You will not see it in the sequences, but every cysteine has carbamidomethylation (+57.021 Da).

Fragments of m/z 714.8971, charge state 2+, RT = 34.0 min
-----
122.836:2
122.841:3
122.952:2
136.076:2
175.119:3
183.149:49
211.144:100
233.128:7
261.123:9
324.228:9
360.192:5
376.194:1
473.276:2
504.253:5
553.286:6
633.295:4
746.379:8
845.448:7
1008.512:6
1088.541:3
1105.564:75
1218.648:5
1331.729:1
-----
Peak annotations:
* 175.119 = y1+ +R
* 376.194 = y3+ +SN
* 504.253 = y4+ +Q
* 633.295 = y5+ +E
* 746.379 = y6+ +I
* 845.448 = y7+ +V
* 1008.512 = y8+ +Y
* 1105.564 = y9+ +P
* 553.286 = y9++
* 1218.648 = y10+ +I
* 1331.729 = y11+ +L
* 211.144 = b2+ +PL
* 324.228 = b3+ +I
* 1088.541 = y9-NH3+
* 183.149 = a2+
* 233.128 = int. PY-CO
* 261.123 = int. PY
* 360.192 = int. PYV
* 473.276 = int. IPYV
* 136.076 = Y immonium
Best hit: PLIPYVIEQSNR
How sure: secure, 99%
Modified residues: none
Elemental formula: C65H105N17O19
Precursor error: +1.7 ppm
Matched intensity: 98%

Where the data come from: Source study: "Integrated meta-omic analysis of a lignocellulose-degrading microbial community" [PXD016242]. The protease used was trypsin. The fragmentation method was HCD, and the measurements were made on Q Exactive.